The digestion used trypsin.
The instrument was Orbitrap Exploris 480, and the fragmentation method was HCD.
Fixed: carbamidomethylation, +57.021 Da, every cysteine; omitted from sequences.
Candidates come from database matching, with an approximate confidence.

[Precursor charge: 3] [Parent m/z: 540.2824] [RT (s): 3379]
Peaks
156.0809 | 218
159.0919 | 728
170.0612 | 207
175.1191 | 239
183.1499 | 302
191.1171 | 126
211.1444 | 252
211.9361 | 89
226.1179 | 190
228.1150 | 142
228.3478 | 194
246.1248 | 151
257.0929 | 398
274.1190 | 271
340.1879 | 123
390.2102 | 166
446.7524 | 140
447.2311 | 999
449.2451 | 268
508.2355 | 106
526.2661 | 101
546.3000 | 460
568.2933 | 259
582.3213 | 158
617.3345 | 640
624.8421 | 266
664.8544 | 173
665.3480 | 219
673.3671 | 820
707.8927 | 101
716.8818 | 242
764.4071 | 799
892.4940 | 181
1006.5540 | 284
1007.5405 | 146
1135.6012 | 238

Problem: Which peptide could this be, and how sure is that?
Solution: WSPLENKFAVGSGAR
Probability: 0.99

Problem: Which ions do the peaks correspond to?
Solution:
175.1191 → y1
390.2102 → y4
447.2311 → y5
546.3000 → y6
617.3345 → y7
764.4071 → y8
892.4940 → y9
446.7524 → y9++
1006.5540 → y10
1135.6012 → y11
568.2933 → y11++
624.8421 → y12++
673.3671 → y13++
449.2451 → y13+++
716.8818 → y14++
274.1190 → b2
664.8544 → y13-NH3++
246.1248 → a2
183.1499 → internal PL-CO
211.1444 → internal PL
340.1879 → internal PLE
582.3213 → internal PLENK
159.0919 → immonium W